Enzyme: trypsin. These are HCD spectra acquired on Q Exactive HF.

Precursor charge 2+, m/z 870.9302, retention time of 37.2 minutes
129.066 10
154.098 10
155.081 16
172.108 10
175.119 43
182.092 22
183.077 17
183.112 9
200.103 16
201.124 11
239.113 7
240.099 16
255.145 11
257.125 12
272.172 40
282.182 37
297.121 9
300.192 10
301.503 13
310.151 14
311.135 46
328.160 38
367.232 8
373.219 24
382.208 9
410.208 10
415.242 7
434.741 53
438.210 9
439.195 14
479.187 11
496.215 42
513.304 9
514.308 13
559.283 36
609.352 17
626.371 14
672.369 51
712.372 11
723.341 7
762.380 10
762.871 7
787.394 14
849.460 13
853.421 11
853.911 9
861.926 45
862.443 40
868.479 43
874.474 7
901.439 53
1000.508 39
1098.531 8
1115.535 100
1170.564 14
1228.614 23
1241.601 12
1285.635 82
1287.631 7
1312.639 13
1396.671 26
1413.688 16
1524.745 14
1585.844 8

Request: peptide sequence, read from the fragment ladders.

The precursor appears at m/z 870.9302 with charge 2+; its neutral mass is 1739.846 Da.

The y series is read from the C-terminus and starts from water plus a proton (19.018):
y1 175.119: +156.101 = R
y2 272.172: +97.053 = P
y3 373.219: +101.047 = T
y(n) 559.283: +186.064 = possibly W, or A + D, or E + G
y(n) 672.369: +113.086 = L/I
y(n) 787.394: +115.025 = D
y(n) 901.439: +114.045 = N
y(n) 1000.508: +99.069 = V
y(n) 1115.535: +115.027 = D
y(n) 1228.614: +113.079 = L/I
y(n) 1285.635: +57.021 = G
y(n) 1413.688: +128.053 = Q
Spacing between the final y ion and MH+: 327.17 = a gap (residues unknown)

b series, read from the N-terminus, beginning at a proton (1.007):
b2 200.103: +199.096 = possibly A + Q
b3 328.160: +128.057 = Q

Together the steps give [199.096]QQGLDVNDL[186.064]TPR, with each open stretch written as its mass. I and L are not distinguished.

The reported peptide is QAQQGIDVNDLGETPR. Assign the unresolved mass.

199.096 Da is QA, whose residues add up to 199.096.
186.064 Da is GE, whose residues add up to 186.064.
The whole peptide comes to 1739.844 Da, against 1739.846 measured.

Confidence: 0.99
Peak assignments:
  175.119 y1
  272.172 y2
  373.219 y3
  559.283 y5
  672.369 y6
  787.394 y7
  901.439 y8
  1000.508 y9
  1115.535 y10
  1228.614 y11
  1285.635 y12
  1413.688 y13
  200.103 b2
  328.160 b3
  255.145 y2-NH3
  1396.671 y13-NH3
  1524.745 y14-NH3
  762.380 y14-H2O^2+
  762.871 y14-NH3^2+
  182.092 b2-H2O
  183.077 b2-NH3
  310.151 b3-H2O
  311.135 b3-NH3
  438.210 b4-H2O
  439.195 b4-NH3
  496.215 b5-NH3
  723.341 b7-H2O
  172.108 a2
  861.926 prec-H2O^2+
  257.125 internal QQ